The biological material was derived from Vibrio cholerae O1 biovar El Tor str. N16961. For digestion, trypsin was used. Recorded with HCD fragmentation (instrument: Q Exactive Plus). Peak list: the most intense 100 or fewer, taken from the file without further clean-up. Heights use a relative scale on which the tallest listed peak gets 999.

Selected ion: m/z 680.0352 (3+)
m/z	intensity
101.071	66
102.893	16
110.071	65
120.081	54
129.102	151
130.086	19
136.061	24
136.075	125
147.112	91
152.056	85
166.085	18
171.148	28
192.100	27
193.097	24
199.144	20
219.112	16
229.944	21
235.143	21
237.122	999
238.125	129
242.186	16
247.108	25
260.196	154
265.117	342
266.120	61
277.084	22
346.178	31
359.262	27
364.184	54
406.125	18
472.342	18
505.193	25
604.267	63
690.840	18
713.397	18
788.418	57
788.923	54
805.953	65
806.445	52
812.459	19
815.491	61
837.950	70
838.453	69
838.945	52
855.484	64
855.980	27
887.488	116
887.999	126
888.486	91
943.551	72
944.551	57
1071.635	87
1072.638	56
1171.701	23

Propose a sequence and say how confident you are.
TYVVM[Oxidation]EEVKQTNQLVIK (0.99)

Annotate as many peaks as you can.
| m/z | ion |
|---|---|
| 147.112 | y1 |
| 260.196 | y2 |
| 359.262 | y3 |
| 472.342 | y4 |
| 815.491 | y7 |
| 943.551 | y8 |
| 1071.635 | y9 |
| 788.418 | y13²⁺ |
| 837.950 | y14²⁺ |
| 887.488 | y15²⁺ |
| 265.117 | b2 |
| 364.184 | b3 |
| 129.102 | y1-H2O |
| 130.086 | y1-NH3 |
| 242.186 | y2-H2O |
| 805.953 | y14-CH4SO²⁺ |
| 855.484 | y15-CH4SO²⁺ |
| 247.108 | b2-H2O |
| 346.178 | b3-H2O |
| 237.122 | a2 |
| 171.148 | VV-CO internal |
| 199.144 | VV internal |
| 277.084 | M[Oxidation]E internal |
| 406.125 | M[Oxidation]EE internal |
| 505.193 | VM[Oxidation]EE internal |
| 101.071 | imm. Q |
| 136.075 | imm. Y |
| 238.125 | a2 iso1 |
| 266.120 | b2 iso1 |
| 788.923 | y13²⁺ iso1 |
| 838.453 | y14²⁺ iso1 |
| 855.980 | y15-CH4SO²⁺ iso1 |
| 944.551 | y8 iso1 |
| 1072.638 | y9 iso1 |